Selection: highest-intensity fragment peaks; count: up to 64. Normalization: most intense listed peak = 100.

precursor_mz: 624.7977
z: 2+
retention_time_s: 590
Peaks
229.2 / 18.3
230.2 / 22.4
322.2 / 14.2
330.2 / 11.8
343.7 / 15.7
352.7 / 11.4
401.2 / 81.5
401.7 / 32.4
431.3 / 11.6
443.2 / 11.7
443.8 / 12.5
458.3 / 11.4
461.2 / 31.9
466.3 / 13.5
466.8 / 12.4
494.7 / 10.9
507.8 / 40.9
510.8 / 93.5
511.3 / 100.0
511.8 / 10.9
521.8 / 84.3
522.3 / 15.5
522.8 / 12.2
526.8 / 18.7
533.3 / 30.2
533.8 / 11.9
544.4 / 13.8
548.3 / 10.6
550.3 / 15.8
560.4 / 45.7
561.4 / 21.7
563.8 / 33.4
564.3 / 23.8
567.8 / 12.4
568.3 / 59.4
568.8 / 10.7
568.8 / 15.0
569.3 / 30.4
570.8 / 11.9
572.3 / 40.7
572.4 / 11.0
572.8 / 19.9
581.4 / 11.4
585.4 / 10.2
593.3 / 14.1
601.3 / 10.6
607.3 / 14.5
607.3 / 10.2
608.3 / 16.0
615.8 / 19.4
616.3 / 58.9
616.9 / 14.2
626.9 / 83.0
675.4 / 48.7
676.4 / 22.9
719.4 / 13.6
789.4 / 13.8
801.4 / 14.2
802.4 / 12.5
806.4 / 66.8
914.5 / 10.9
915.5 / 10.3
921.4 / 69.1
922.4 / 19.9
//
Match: LDVDMDEQRK
Conf.: 0.99
PTMs: none; Elemental formula: C50H85N15O20S; Theoretical neutral mass: 1247.5816 Da; Mass error: -0.6 ppm; Cleavages seen: 7 of 9; Protein: ATP-dependent (S)-NAD(P)H-hydrate dehydratase (NNR2, P36059); Residues: 95-104; Species: Saccharomyces cerevisiae; Measured neutral mass: 1247.581 Da
Peak annotations: 431.3 y3, 560.4 y4, 675.4 y5, 806.4 y6, 921.4 y7, 461.2 y7^2+, 510.8 y8^2+, 568.3 y9^2+, 229.2 b2, 443.2 b4, 789.4 y6-17, 615.8 parent-18^2+, 561.4 y4 M+1, 676.4 y5 M+1, 922.4 y7 M+1

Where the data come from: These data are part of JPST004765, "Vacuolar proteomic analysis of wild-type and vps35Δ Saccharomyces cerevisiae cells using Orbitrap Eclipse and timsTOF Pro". The biological material was derived from Saccharomyces cerevisiae. Label-free proteomics of vacuoles isolated from wild-type and vps35Δ (retromer-deficient) Saccharomyces cerevisiae BY4741 cells harvested at stationary phase. The aim is to identify retromer cargoes that accumulate on vacuoles when retromer fails and that promote vacuolar membrane curvature linked to lipid droplet degradation. The sample was digested using trypsin. Fragment m/z values are accurate only to about 0.5.